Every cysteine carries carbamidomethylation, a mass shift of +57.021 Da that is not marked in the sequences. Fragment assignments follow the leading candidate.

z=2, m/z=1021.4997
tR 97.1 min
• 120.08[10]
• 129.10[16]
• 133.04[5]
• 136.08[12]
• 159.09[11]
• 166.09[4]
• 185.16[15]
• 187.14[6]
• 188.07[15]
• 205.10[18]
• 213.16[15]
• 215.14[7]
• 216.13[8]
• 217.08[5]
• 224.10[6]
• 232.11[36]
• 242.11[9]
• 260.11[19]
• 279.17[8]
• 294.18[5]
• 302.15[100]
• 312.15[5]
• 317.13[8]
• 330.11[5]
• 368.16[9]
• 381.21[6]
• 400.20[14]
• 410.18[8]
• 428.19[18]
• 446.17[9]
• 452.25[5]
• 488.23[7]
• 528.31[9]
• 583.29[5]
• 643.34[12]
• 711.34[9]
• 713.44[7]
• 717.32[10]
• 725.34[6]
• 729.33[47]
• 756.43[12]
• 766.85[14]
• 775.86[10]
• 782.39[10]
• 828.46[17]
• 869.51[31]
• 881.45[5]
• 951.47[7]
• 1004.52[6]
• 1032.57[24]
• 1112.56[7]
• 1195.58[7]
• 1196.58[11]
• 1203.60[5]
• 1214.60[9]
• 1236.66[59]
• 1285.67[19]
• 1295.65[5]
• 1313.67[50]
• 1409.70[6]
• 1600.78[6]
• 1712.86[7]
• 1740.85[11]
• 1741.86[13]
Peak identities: [(120.08, "immonium F"), (166.09, "y1"), (185.16, "a2"), (213.16, "b2"), (294.18, "y2"), (381.21, "y3"), (452.25, "y4"), (583.29, "y5"), (711.34, "y7"), (775.86, "y16-NH3²⁺"), (782.39, "y8"), (881.45, "y9"), (1195.58, "y12")]
Proposed peptide: IVFDSAN(deam)VDQAVAGAMASKF
Confidence: 80%
Alternative assignments: IVFDSANVDQAVAGAMASKF selected as M+1 - 5%; something else - 15%
Taxon: Homo sapiens; Neutral mass: 2040.985 Da

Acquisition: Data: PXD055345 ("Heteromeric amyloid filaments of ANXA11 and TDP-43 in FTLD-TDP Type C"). The material is from Homo sapiens. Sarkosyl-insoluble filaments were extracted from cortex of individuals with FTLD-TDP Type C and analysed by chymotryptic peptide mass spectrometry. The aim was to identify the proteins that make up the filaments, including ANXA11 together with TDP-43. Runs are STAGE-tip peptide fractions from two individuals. The sample: material: prefrontal cortex, sarkosyl-insoluble filament extract; clinical group: FTLD-TDP type C; extract: sarkosyl-insoluble, chymotrypsin digest; fraction: 1. The protease used was chymotrypsin. The instrument in this experiment was Q Exactive Plus; ions were fragmented by HCD.